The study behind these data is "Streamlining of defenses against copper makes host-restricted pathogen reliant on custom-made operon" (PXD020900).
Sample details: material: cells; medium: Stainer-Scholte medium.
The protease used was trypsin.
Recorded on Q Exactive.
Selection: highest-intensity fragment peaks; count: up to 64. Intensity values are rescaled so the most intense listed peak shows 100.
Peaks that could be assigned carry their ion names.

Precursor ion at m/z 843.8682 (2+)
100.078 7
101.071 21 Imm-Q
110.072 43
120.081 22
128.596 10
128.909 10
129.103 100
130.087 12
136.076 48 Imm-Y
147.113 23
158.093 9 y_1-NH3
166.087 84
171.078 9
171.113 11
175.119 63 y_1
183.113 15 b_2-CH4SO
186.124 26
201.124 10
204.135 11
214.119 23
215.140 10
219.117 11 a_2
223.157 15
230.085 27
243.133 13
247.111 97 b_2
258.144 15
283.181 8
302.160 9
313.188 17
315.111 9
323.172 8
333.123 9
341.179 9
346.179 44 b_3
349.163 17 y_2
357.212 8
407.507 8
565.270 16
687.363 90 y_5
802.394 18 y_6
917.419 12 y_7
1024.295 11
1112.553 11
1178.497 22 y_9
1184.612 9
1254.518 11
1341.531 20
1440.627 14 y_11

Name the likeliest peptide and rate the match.
#1 VM(ox)VYC(cam)TDDPIQC(pam)R (90%)

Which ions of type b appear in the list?
b2 and b3.